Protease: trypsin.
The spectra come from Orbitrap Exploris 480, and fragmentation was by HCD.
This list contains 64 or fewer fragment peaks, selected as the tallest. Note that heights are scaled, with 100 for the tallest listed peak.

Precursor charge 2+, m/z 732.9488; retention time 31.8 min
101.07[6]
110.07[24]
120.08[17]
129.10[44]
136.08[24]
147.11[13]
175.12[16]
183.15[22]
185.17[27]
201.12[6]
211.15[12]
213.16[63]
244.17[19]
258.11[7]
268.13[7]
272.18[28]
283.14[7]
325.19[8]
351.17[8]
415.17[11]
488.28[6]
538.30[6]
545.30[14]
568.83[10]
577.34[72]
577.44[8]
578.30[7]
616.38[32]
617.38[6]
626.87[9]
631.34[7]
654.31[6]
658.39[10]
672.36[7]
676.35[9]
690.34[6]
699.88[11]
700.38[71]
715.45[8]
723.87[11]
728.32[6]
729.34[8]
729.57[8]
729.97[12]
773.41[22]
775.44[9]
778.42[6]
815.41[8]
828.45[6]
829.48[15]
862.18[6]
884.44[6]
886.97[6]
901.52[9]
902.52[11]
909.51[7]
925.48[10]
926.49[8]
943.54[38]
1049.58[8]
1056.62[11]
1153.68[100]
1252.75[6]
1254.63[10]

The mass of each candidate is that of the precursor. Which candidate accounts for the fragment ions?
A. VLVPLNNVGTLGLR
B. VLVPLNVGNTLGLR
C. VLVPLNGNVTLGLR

Option A, VLVPLNNVGTLGLR. Matched b and y ions by option: 11 for A, 9 for B and 9 for C.

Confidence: firm, 99%
Peak labels:
y(1) 175.12
PL-CO internal 183.15
a(2) 185.17
PL internal 211.15
b(2) 213.16
PLN internal 325.19
PLNNV internal 538.30
y(11)-NH3++ 568.83
y(11)++ 577.34
y(6) 616.38
y(12)++ 626.87
y(7) 715.45
y(8) 829.48
y(9)-NH3 926.49
y(9) 943.54
y(10) 1056.62
y(11) 1153.68
y(12) 1252.75